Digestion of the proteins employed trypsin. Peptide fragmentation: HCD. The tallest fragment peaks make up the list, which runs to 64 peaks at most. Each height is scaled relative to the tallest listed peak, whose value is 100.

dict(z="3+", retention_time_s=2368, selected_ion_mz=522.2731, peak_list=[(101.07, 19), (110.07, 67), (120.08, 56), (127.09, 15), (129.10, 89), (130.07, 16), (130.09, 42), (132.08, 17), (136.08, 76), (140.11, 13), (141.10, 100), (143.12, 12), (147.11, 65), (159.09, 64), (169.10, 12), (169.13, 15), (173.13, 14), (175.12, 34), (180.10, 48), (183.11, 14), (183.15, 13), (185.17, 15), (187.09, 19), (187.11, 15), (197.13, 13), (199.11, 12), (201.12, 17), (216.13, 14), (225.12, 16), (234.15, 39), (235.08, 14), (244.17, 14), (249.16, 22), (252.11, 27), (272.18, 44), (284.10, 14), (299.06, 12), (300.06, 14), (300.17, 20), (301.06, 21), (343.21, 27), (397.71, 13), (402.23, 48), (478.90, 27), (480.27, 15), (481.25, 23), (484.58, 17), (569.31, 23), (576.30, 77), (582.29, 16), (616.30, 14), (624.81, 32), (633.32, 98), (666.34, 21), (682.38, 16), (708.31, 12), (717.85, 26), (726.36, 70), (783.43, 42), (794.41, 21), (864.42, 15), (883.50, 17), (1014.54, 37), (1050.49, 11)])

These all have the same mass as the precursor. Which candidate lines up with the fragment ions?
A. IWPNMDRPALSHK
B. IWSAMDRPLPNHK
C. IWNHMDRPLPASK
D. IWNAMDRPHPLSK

IWNHMDRPLPASK, candidate C.

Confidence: almost certain
Annotation:
- Imm-H, 110.07
- y1-H2O, 129.10
- y1-NH3, 130.09
- int. PA-CO, 141.10
- y1, 147.11
- Imm-W, 159.09
- int. PA, 169.10
- y2-H2O, 216.13
- y2, 234.15
- y5-H2O++, 249.16
- int. NH, 252.11
- a2, 272.18
- b2, 300.17
- y4, 402.23
- y12+++, 484.58
- y10++, 576.30
- b9++, 582.29
- y11-NH3++, 624.81
- y11++, 633.32
- b11++, 666.34
- y12-NH3++, 717.85
- y12++, 726.36
- y8, 883.50
- y9, 1014.54
- b8, 1050.49